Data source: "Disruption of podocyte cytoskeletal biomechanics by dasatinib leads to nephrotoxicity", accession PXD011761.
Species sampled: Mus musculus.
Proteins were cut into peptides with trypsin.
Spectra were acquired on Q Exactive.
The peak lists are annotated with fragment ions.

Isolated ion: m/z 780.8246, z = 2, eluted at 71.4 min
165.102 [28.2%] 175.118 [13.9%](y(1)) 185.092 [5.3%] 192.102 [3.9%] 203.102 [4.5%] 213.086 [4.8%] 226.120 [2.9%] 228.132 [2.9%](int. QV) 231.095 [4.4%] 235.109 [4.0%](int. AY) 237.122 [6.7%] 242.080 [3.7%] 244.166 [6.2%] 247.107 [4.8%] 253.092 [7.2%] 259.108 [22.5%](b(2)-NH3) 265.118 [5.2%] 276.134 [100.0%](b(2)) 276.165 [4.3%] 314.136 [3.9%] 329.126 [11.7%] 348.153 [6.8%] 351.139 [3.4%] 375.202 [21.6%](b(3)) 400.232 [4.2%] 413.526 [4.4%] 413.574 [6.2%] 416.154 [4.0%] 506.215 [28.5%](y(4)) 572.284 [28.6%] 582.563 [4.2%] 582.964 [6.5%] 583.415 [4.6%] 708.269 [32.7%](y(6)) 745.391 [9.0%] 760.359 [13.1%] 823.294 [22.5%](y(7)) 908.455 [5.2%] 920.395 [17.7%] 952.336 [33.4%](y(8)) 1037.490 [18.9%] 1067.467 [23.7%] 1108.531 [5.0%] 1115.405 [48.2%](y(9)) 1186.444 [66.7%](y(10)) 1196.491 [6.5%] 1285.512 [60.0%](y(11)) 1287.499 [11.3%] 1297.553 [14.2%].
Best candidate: FQVAYEDSDC(+57.02)GNR
Est. probability: 99%
Close rivals: none
Modified residues: carbamidomethylation on C10
Molecular formula: C64H93N19O25S
Calculated monoisotopic mass: 1559.6311 Da
Precursor mass error: +2.3 ppm
Precursor neutral mass: 1559.635 Da
Residues whose order the peaks leave open: F1-Q2, S8-D9, C10-N12